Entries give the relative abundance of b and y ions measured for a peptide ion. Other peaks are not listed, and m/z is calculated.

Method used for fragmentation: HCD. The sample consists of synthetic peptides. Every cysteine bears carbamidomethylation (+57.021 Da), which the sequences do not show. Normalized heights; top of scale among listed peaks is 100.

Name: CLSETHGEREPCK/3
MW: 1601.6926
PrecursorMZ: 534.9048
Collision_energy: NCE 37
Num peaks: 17
147.113 11 y1
274.122 13 b2
307.143 9 y2
361.154 5 b3
404.196 26 y3
438.206 7 y7++
506.735 52 y8++
557.259 46 y9++
621.780 10 y10++
648.786 3 b11++
665.296 100 y11++
689.340 10 y5
721.838 13 y12++
818.383 9 y6
875.404 67 y7
1012.463 19 y8
1113.511 7 y9

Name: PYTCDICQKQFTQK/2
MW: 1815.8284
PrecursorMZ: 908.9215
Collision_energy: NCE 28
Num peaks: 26
147.113 10 y1
261.123 33 b2
275.171 15 y2
362.171 32 b3
376.219 38 y3
523.287 33 y4
637.229 51 b5
651.346 29 y5
721.316 8 b11++
728.340 14 y11++
750.313 19 b6
771.839 8 b12++
778.863 100 y12++
835.869 10 b13++
860.395 53 y13++
907.500 16 y7
1038.402 11 b8
1067.530 53 y8
1166.497 17 b9
1180.614 23 y9
1294.555 13 b10
1295.641 18 y10
1441.624 18 b11
1455.672 16 y11
1542.672 18 b12
1556.720 31 y12

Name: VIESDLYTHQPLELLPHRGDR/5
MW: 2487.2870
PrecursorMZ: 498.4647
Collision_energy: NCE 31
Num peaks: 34
175.119 24 y1
213.160 32 b2
246.465 5 y6+++
252.138 1 y4++
320.667 4 y5++
342.202 9 b3
347.167 3 y3
369.194 100 y6++
425.736 24 y7++
429.234 3 b4
434.914 4 y11+++
482.278 51 y8++
523.287 28 y13+++
529.761 1 b9++
544.261 17 b5
546.799 88 y9++
556.969 21 y14+++
593.791 11 b10++
603.341 11 y10++
611.324 37 y15+++
642.317 2 b11++
649.018 9 y16+++
651.867 71 y11++
657.345 5 b6
687.361 6 y17+++
715.897 21 y12++
737.380 4 y6
759.385 3 y19+++
763.380 2 b13++
784.426 9 y13++
834.950 5 y14++
916.482 2 y15++
1058.515 2 b9
1186.574 5 b10

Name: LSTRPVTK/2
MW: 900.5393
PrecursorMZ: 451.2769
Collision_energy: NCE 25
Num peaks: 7
147.113 100 y1
201.123 61 b2
248.160 22 y2
654.393 32 b6
701.430 53 y6
755.441 93 b7
788.462 21 y7

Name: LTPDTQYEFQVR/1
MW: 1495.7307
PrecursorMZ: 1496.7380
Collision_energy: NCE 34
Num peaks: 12
175.119 28 y1
215.139 3 b2
274.187 5 y2
402.246 5 y3
528.266 3 b5
549.314 26 y4
819.388 3 b7
841.420 5 y6
948.431 4 b8
969.479 6 y7
1070.526 100 y8
1282.606 7 y10